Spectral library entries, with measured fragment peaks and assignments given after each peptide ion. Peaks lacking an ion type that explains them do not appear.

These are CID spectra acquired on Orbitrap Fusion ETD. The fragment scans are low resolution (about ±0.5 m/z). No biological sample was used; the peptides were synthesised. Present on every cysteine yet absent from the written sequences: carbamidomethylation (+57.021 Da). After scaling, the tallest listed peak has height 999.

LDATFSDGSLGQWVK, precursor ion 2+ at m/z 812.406
432.33	113	y3
617.36	244	y5 or b6-H2O
730.30	161	y6
750.33	160	b7
751.28	87	b7 isotope
803.67	999	parent-H2O 2+
874.49	179	y8
989.53	190	y9
990.43	111	y9 isotope
1076.51	283	y10
1077.54	202	y10 isotope
1223.54	149	y11
1224.50	97	y11 isotope
1477.66	143	b14
1478.63	133	b14 isotope
Est. probability: 0.99

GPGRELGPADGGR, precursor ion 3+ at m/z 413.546
286.75	605	y6 2+
289.15	158	y3
315.23	179	y7 2+
334.29	96	b7 2+
340.22	96	a4
368.26	92	b4
382.88	140	b8 2+
404.33	763	y4
405.29	130	y4 isotope
407.59	999	parent-H2O 3+
475.36	327	y5
476.25	109	y5 isotope
497.26	49	b5
542.94	329	y11 2+
572.28	148	y6
573.31	39	y6 isotope
610.34	118	b6
629.27	80	y7
667.34	255	b7
668.33	77	b7 isotope
Est. probability: 0.99

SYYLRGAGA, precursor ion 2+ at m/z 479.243
147.03	61	y2
223.08	507	a2
251.05	255	b2
275.15	45	y4
354.27	210	y7 2+
414.11	159	b3
431.24	150	y5
432.27	42	y5 isotope
434.88	117	b8 2+
470.08	669	parent-H2O 2+
527.23	44	b4
544.31	281	y6
545.26	53	y6 isotope
683.32	100	b5
684.35	31	b5 isotope
707.37	999	y7
708.34	230	y7 isotope
740.43	28	b6
811.41	225	b7
812.42	59	b7 isotope
Est. probability: 0.99

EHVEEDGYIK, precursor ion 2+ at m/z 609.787
249.04	51	b2-H2O
267.03	33	b2
348.12	30	b3-H2O
366.15	29	b3
477.24	30	b4-H2O
480.31	40	y4
495.19	22	b4
600.88	999	parent-H2O 2+
721.30	20	b6-H2O
724.34	37	y6
853.40	88	y7
854.37	23	y7 isotope
952.48	99	y8
953.40	30	y8 isotope
1072.43	20	b9
Est. probability: 0.99